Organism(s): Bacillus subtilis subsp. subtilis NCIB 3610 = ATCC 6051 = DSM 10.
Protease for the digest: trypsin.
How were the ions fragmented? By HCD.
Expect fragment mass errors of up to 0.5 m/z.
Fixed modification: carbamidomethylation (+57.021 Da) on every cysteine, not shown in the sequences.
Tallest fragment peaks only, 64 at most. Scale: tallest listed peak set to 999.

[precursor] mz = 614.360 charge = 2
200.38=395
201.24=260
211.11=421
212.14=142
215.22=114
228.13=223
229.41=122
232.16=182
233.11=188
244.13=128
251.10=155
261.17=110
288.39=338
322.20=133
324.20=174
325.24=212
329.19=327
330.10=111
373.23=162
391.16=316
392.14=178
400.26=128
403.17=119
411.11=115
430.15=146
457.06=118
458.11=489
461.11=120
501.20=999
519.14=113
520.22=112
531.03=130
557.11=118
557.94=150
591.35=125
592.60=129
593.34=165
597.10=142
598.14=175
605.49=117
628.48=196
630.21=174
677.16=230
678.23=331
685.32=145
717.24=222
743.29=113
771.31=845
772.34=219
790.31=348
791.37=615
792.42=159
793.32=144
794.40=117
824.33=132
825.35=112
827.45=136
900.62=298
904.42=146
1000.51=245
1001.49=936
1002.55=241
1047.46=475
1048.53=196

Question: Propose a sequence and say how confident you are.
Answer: NLPILSAGAPFK (prob. 0.95)

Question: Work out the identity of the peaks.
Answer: y3 at 391.16; y5 at 519.14; y7 at 677.16; y8 at 790.31; y10 at 1000.51; b2 at 228.13; b3 at 325.24; y3-H2O at 373.23; b2-NH3 at 211.11; y5-H2O or y10 2+ at 501.20; prec-H2O 2+ at 605.49

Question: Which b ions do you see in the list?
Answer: b2 and b3.

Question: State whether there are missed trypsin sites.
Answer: No missed sites.

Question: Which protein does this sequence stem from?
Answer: Trifunctional nucleotide phosphoesterase protein YfkN (yfkN, O34313), residues 418 to 429.

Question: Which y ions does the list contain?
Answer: y3, y5, y7, y8 and y10.